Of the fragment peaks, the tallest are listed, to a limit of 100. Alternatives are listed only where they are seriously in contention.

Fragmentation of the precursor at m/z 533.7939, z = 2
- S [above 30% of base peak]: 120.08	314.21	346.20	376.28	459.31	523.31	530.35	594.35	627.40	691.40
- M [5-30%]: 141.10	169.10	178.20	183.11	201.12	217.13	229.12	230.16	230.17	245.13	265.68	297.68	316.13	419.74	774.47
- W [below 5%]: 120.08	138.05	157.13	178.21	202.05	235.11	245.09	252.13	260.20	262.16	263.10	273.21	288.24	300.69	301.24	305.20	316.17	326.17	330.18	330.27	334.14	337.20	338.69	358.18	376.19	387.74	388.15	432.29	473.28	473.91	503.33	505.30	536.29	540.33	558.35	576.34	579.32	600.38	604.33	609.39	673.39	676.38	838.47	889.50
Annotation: y1 = 376.28, y2 = 523.31, y3 = 594.35, y4 = 691.40, y4^2+ = 346.20, y5 = 838.47, y5^2+ = 419.74, b2 = 229.12, b3 = 376.19, y2-CH4SO = 459.31, y2-H2O = 505.30, y3-CH4SO = 530.35, y3-H2O = 576.34, y4-CH4SO = 627.40, y4-H2O = 673.39, y4-CH4SO^2+ = 314.21, y5-CH4SO = 774.47, y5-CH4SO^2+ = 387.74, y6-CH4SO = 889.50, b3-H2O = 358.18, a2 = 201.12, internal PA-CO = 141.10, internal PA = 169.10, internal FP-CO = 217.13, internal DF-CO = 235.11, internal FP = 245.13, internal DF = 263.10, internal PAM[+15.9949] = 316.13, internal FPA = 316.17, immonium F = 120.08, tag ion = 230.17
Match: LDFPAM[+15.9949]K[+229.1629], confident, 99%
Modifications: oxidation on M6 and a TMT 6/10/11-plex tag on K7
Chemical formula: C46[13C]4H80N9[15N]O13S
Calculated mass: 1065.5732 Da
Bonds covered: 5 of 6
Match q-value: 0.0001
Organism: Mus musculus
Observed mass: 1065.573 Da

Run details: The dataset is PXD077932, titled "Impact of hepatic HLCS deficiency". Derived from Mus musculus. Sample details: run type: fraction series; material: liver; genotype: Hlcs floxed; time: 24 h fasted; tmt mix: eGFP-injected control and iCre-injected Hlcs liver knockout; fraction: 16. Proteins were digested with trypsin. Mass spectrometer: Orbitrap Fusion Lumos. Fragmentation method: HCD.